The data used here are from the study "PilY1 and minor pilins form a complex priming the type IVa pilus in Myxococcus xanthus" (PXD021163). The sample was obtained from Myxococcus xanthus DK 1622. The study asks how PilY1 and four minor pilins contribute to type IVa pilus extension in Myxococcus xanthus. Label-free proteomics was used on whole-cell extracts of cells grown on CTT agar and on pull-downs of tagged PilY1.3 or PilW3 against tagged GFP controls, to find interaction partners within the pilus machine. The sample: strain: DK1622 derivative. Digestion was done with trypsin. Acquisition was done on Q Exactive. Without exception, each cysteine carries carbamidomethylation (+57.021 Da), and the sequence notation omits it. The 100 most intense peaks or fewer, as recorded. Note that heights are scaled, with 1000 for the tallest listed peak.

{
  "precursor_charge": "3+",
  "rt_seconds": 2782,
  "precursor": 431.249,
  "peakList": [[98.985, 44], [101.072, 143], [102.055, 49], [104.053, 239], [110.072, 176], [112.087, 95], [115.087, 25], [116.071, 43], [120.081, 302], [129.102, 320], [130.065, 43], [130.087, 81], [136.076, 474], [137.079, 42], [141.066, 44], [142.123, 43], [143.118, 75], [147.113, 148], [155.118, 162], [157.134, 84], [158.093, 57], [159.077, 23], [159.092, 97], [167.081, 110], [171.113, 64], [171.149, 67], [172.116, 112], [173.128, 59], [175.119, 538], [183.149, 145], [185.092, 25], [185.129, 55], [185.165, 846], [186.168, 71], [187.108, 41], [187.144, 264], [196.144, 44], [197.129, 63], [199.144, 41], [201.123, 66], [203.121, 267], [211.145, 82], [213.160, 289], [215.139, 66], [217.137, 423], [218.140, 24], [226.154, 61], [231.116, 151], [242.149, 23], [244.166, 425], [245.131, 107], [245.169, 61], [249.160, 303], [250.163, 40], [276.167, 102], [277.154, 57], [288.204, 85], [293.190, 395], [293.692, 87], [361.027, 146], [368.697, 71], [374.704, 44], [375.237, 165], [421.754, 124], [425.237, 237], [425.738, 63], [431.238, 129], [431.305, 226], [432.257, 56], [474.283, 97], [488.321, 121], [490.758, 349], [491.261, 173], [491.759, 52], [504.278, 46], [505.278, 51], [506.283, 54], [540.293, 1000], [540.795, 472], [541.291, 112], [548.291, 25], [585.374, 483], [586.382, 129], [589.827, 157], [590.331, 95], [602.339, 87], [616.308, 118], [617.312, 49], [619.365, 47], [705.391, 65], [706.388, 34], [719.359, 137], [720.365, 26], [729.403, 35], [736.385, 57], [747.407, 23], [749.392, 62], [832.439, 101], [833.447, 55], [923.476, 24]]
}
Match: LVVMLGNAYRR
Est. probability: 99%
Other contenders: n/a
Modifications: none
Intensity explained: 41%
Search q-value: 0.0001
Protein match: Tetratricopeptide repeat protein (MXAN_5319, Q1D1K3)
Residues: 690-700
Order not shown by the fragments: G6-R10
Ion assignments:
* 104.053 = Imm-M
* 112.087 = Imm-R-NH3
* 136.076 = Imm-Y
* 137.079 = Imm-Y isotope
* 158.093 = y1-NH3
* 175.119 = y1
* 185.165 = a2
* 186.168 = a2 isotope
* 213.160 = b2
* 368.697 = y6²⁺
* 425.237 = y7²⁺
* 425.738 = y7²⁺ isotope
* 490.758 = y8²⁺
* 491.261 = y8²⁺ isotope
* 491.759 = y8²⁺ 2nd isotope
* 540.293 = y9²⁺
* 540.795 = y9²⁺ isotope
* 541.291 = y9²⁺ 2nd isotope
* 548.291 = y4-NH3
* 589.827 = y10²⁺
* 590.331 = y10²⁺ isotope
* 719.359 = y6-NH3
* 720.365 = y6-NH3 isotope
* 736.385 = y6
* 832.439 = y7-NH3
* 833.447 = y7-NH3 isotope